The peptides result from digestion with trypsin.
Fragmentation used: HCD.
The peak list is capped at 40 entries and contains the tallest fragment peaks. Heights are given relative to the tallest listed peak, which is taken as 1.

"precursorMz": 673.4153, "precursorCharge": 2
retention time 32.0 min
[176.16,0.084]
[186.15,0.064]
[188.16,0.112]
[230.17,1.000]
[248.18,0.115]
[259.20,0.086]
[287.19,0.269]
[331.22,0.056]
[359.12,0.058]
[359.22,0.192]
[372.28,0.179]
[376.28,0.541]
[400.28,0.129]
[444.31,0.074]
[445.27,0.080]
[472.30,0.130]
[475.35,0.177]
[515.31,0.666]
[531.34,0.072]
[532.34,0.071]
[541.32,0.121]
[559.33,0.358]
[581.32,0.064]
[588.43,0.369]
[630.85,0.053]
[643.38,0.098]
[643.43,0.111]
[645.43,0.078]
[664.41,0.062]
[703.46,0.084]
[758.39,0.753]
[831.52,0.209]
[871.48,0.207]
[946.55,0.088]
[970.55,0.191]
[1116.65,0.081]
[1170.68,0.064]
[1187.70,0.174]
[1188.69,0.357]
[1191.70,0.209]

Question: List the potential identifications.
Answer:
* [TMT6plex]-GLDQDLVK[TMT6plex] | 99%

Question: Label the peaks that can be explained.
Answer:
230.17 → intact tag
758.39 → b5
515.31 → b3
376.28 → y1
588.43 → y3
287.19 → b1
831.52 → y5
871.48 → b6
970.55 → b7
372.28 → a2
475.35 → y2
400.28 → b2
946.55 → y6
259.20 → a1
703.46 → y4
664.41 → parent-H2O++
359.12 → int(DQD)